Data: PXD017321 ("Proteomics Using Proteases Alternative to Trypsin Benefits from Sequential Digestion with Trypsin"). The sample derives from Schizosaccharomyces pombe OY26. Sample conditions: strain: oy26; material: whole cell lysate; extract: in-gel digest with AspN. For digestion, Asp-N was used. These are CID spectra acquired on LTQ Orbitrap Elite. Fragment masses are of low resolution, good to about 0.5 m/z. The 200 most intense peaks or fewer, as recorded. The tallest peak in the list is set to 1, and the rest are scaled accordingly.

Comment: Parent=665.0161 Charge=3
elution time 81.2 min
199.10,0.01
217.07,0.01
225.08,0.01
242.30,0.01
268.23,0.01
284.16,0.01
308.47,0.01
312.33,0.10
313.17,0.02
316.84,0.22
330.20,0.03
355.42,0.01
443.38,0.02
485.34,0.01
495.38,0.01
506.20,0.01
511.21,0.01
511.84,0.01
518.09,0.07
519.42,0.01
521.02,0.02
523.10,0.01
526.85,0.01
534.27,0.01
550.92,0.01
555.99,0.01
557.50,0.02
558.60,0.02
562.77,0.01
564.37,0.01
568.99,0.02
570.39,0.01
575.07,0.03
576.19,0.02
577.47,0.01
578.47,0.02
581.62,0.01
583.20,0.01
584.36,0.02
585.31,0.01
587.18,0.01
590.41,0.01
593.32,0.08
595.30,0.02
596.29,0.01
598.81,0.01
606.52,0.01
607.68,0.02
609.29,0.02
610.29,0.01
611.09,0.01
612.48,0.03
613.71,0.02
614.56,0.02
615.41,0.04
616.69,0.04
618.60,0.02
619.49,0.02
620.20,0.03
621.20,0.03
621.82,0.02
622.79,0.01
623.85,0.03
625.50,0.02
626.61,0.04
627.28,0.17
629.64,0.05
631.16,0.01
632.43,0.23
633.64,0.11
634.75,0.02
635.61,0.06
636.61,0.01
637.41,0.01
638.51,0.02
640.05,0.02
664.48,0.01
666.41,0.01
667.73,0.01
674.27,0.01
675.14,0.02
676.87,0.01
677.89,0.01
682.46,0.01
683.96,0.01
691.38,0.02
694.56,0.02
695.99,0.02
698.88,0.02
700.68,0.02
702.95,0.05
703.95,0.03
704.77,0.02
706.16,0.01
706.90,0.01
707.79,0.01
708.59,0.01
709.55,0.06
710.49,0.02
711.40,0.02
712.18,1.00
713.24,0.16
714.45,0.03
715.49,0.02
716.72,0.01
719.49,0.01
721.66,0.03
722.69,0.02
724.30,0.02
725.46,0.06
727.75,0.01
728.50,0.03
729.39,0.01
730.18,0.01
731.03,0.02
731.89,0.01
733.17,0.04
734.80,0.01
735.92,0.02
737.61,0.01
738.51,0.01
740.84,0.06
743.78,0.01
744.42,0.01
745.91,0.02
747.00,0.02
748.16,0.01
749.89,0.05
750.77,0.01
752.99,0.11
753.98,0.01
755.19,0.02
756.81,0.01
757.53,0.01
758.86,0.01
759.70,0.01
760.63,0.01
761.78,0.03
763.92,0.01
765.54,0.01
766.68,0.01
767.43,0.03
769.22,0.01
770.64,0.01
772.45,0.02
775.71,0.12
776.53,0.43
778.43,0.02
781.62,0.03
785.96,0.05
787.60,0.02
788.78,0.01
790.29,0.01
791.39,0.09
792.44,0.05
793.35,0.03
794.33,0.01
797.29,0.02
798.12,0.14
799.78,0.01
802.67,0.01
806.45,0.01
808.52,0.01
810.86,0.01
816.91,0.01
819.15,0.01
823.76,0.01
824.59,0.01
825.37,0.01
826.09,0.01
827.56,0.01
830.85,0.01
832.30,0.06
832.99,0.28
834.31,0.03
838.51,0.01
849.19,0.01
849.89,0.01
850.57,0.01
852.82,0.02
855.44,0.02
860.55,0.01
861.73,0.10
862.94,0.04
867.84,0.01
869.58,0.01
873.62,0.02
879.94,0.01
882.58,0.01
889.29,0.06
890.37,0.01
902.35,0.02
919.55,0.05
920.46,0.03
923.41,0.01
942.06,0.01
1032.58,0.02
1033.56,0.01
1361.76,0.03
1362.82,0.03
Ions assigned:
312.33 → b3-H2O
316.84 → y5++
330.20 → b3
623.85 → b11++
632.43 → y5
712.18 → y12++
767.43 → b7
775.71 → y13++
861.73 → y7
1361.76 → b12
Putative IDs:
1) DTLLKPVAMYNDPFRRG [99%]
Calculated mass: 1992.0251 Da; Mass error: +0.7 ppm; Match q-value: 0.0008; Protein: Glutamine synthetase (gln1, Q09179); Precursor neutral mass: 1992.026 Da; Order not fixed by the main ion series: D1-L3, P6-V7, A8-Y10, P13-G17